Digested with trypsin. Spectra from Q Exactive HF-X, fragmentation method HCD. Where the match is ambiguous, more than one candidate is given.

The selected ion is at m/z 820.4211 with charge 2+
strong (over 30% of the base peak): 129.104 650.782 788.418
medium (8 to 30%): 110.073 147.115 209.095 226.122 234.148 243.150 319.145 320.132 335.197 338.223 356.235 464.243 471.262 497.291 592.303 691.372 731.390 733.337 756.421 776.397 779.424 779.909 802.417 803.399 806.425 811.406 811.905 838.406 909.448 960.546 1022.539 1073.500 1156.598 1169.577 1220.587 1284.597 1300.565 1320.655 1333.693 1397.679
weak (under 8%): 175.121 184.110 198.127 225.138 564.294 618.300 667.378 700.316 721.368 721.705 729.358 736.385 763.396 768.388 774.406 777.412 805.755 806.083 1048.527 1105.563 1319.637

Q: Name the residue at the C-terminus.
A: Residue: lysine (K).

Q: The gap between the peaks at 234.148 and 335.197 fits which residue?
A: The step is 101.049; threonine (T) has residue mass 101.048 and matches it.

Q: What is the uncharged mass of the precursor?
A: Neutral mass = 2 × (m/z − 1.00728) = 1638.828 Da.

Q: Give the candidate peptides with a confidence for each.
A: NKLDM(+15.99)LAM(+15.99)VQETSK (very high)

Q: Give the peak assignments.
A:
129.10 → y1-H2O
147.12 → y1
225.14 → b2-H2O
226.12 → b2-NH3
234.15 → y2
243.15 → b2
335.20 → y3
338.22 → b3-H2O
356.24 → b3
464.24 → y4
471.26 → b4
592.30 → y5
618.30 → b5
691.37 → y6
731.39 → b6
763.40 → y13++
774.41 → y7-CH4SO
788.42 → parent-CH4SO++
802.42 → b7
811.41 → parent-H2O++
811.91 → parent-NH3++
838.41 → y7
909.45 → y8
1022.54 → y9
1048.53 → b9
1169.58 → y10
1284.60 → y11
1333.69 → y12-CH4SO
1397.68 → y12

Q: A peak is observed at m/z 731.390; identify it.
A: m/z 731.390 represents b6, namely the first 6 residues (NKLDML), charge 1+.

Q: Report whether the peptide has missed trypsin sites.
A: Count: 1. Location: after K2.

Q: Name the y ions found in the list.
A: y1, y2, y3, y4, y5, y6, y7, y8, y9, y10, y11, y12 and y13.

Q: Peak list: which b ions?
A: b2, b3, b4, b5, b6, b7 and b9.